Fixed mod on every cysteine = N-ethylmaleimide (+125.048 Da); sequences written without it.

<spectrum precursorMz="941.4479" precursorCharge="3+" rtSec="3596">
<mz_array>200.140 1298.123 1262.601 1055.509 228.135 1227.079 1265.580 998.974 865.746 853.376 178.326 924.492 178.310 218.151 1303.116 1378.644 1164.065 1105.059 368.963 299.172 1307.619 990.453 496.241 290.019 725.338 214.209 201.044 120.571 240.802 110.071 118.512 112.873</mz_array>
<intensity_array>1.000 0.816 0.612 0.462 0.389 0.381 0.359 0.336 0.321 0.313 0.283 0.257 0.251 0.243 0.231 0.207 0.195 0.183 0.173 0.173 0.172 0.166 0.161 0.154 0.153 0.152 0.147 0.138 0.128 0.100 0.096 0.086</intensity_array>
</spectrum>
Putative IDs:
  NIAADEVIHDSAAHLNGLQGQGDYDAK (prob. 90%)
Mods: none
Formula: C119H184N36O44
Monoisotopic mass: 2821.3267 Da
What each peak is: {"a2": 200.140, "y25^2": 1298.123, "y24^2": 1262.601, "y20^2": 1055.509, "b2": 228.135, "y23^2": 1227.079, "y12": 1265.580, "y19^2": 998.974, "y25^3": 865.746, "y8": 853.376, "y2": 218.151, "b25^2": 1303.116, "y13": 1378.644, "b23^2": 1164.065, "y21^2": 1105.059, "b3": 299.172, "b13": 1307.619, "y19-NH3^2": 990.453, "y4": 496.241, "immonium H": 110.071}

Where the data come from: The study's record names Yarrowia lipolytica and Rhodotorula toruloides. The sample: strain: IFO0880; material: cells; method: label-free data-dependent acquisition, Orbitrap Fusion Lumos. The sample was digested using trypsin. Peptides were fragmented with HCD.